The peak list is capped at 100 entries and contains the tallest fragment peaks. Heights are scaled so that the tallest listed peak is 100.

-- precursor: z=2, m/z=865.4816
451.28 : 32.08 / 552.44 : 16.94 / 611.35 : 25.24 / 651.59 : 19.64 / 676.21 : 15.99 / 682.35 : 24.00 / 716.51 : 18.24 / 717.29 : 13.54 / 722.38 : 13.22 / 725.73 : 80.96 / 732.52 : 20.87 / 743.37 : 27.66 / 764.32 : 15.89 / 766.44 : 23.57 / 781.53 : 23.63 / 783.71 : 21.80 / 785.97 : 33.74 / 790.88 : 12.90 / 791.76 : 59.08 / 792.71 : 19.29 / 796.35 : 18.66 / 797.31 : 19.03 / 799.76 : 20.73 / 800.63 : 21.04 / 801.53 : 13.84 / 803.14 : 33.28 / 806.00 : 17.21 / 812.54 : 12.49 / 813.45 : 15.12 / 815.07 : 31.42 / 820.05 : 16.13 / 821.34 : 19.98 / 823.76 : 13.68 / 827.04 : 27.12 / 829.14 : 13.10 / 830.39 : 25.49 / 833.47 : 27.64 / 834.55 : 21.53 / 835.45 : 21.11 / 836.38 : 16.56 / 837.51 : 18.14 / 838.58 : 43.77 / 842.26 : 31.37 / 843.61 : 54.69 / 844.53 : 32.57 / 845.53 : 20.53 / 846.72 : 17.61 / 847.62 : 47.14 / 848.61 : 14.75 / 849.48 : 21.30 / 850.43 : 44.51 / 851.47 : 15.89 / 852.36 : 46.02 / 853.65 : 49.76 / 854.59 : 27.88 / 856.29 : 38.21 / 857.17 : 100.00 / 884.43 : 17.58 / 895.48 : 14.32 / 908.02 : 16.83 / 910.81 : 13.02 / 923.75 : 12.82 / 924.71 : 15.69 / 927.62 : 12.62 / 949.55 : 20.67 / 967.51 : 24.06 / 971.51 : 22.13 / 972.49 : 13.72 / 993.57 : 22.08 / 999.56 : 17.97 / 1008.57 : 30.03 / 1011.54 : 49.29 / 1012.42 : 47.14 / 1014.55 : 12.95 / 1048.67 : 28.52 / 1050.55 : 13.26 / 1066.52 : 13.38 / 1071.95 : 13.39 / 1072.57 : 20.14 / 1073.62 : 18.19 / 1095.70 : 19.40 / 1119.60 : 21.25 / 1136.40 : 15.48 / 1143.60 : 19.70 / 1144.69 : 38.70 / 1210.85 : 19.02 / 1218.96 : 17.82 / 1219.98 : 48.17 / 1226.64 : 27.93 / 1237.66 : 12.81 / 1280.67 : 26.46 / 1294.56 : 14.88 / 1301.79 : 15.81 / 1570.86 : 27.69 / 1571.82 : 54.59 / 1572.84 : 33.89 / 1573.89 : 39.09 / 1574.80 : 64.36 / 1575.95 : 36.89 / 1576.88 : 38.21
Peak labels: 451.28 [y1 +K(+304.21)], 611.35 [y2 +C(+57.02)], 682.35 [y3 +A], 781.53 [y4 +V], 895.48 [y5 +N], 1008.57 [y6 +L], 1237.66 [y8 +TQ], 1294.56 [y9 +G], 722.38 [b4], 949.55 [b6 +LN], 1048.67 [b7 +V], 1119.60 [b8 +A], 856.29 [p-H2O(2+)]
Putative peptide: (+304.21)-MGTQLNVAC(+57.02)K(+304.21) - high
Modified residues: a TMTpro tag on the N-terminus, carbamidomethylation on C9 and a TMTpro tag on K10
Formula: C61[13C]14H130N16[15N]4O21S2
Explained intensity: 11%
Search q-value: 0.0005
Stretches of unproven order: T3-Q4

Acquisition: organism=Homo sapiens. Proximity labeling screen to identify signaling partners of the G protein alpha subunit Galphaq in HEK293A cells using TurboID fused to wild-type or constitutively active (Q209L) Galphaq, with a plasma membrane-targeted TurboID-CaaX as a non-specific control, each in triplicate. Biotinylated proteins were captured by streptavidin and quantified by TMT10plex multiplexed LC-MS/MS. Recorded for this sample: strain: HEK293A; material: cells; extract: streptavidin pulldown of biotinylated proteins; multiplexed conditions: Galphaq(Q209L)-TurboID, Galphaq(wild type)-TurboID, TurboID-CaaX control. The digestion used trypsin. MS/MS on Orbitrap Fusion, fragmentation by CID. Expect fragment mass errors of up to 0.5 m/z.